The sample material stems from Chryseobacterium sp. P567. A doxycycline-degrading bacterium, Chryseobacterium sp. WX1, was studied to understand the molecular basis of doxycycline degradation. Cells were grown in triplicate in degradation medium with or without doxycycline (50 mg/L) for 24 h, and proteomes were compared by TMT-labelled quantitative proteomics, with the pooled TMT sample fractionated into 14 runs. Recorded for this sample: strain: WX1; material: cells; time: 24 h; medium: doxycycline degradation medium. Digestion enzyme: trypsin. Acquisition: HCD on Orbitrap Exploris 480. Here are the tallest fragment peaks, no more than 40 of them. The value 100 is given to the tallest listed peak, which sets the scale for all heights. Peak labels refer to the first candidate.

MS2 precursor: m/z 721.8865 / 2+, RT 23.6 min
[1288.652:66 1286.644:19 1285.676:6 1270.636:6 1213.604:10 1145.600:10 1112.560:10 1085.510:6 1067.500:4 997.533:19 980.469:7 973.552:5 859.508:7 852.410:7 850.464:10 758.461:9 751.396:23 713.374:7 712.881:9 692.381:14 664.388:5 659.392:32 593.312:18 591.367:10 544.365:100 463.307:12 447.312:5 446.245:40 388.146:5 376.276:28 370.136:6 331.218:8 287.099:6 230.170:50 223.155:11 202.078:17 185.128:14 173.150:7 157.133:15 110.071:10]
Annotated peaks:
intact tag	230.170
b1	331.218
y1	376.276
b2	446.245
y2	463.307
y3	591.367
b3	593.312
a4	664.388
b4	692.381
precursor-H2O²⁺	712.881
precursor-NH3²⁺	713.374
y4	751.396
y5	850.464
b5	852.410
b6	980.469
y6	997.533
b7	1067.500
y7	1112.560
Suggested sequence: (+229.16)-TDFVC(+57.02)QSK(+229.16) (high)
Modifications: a TMT 6/10/11-plex tag on the N-terminus, carbamidomethylation on C5 and a TMT 6/10/11-plex tag on K8
Calculated mass: 1441.7641 Da
Share of listed intensity explained: 43%
Bonds covered: 7 of 7
Neutral mass: 1441.758 Da
Order not fixed by the main ion series: none